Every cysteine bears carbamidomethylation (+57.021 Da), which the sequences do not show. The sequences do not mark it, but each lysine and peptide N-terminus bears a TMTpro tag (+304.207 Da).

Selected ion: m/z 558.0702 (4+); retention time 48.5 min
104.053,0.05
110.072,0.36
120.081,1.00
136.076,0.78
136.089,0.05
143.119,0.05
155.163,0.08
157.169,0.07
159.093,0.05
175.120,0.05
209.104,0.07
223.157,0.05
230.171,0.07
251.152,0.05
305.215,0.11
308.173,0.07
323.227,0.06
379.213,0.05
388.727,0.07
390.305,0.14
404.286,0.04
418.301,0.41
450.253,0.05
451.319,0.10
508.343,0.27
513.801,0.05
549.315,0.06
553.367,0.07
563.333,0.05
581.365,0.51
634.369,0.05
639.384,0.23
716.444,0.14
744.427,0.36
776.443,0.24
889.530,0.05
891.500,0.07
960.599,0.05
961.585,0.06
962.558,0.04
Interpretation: IYYFAAVAHLHMGK (confidence 0.99)
PTMs: only the fixed ones
Formula: C94[13C]14H163N21[15N]4O23S
Theoretical neutral mass: 2228.2425 Da
Mass error: +4.1 ppm
Share of listed intensity explained: 85%
Residues whose order the peaks leave open: A6-V7
Marked peaks: 104.053 -> imm(M); 110.072 -> imm(H); 120.081 -> imm(F); 136.076 -> imm(Y); 209.104 -> int AH; 223.157 -> int HL-CO; 251.152 -> int HL; 305.215 -> cleaved tag; 308.173 -> int VAH; 379.213 -> int AVAH; 388.727 -> y4 2+; 390.305 -> a1; 418.301 -> b1; 451.319 -> y1; 508.343 -> y2; 513.801 -> y6 2+; 549.315 -> y7 2+; 553.367 -> a2; 581.365 -> b2; 634.369 -> y9 2+; 639.384 -> y3; 744.427 -> b3; 776.443 -> y4; 889.530 -> y5; 891.500 -> b4

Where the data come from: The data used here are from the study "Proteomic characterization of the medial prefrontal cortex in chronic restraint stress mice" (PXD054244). Species sampled: Mus musculus. Sample conditions: material: medial prefrontal cortex. Protein cleavage by trypsin. Mass spectrometer used: Orbitrap Fusion Lumos.